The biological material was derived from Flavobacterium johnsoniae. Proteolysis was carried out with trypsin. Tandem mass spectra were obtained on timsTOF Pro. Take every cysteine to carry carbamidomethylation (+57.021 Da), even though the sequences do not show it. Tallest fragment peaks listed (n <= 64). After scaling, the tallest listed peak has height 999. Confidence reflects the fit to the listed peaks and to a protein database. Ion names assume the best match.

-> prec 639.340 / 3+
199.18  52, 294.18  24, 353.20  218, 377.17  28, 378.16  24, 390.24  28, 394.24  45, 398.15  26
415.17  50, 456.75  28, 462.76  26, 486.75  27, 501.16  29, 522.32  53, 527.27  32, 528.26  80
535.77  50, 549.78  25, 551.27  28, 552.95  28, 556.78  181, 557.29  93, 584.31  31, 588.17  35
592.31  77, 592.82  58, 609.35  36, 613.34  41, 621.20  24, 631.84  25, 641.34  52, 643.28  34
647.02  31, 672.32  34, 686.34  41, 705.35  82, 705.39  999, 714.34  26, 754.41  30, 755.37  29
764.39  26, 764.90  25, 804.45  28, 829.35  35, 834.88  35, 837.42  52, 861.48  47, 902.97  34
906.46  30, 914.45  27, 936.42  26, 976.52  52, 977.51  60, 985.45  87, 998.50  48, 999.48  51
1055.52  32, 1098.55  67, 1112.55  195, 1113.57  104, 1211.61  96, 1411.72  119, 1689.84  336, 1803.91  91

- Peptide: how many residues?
  The peptide is 16 residues long.

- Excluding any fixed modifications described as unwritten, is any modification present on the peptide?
  No, there is none to report.

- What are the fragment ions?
  199.18: a2
294.18: y2
353.20: y6++
390.24: b3
415.17: internal YNH
528.26: b8++
551.27: internal NHLW
556.78: b9++
613.34: a5
641.34: b5
705.39: y6
754.41: b6
755.37: y13-NH3++
804.45: y7
861.48: y8
976.52: y9
1055.52: b8
1112.55: b9
1211.61: b10
1689.84: y14

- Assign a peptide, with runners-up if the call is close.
  ILYNHLWDGVPSQVFK
Posterior probability: 99%

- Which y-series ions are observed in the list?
  y2, y6, y7, y8, y9 and y14.

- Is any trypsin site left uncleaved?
  No missed sites.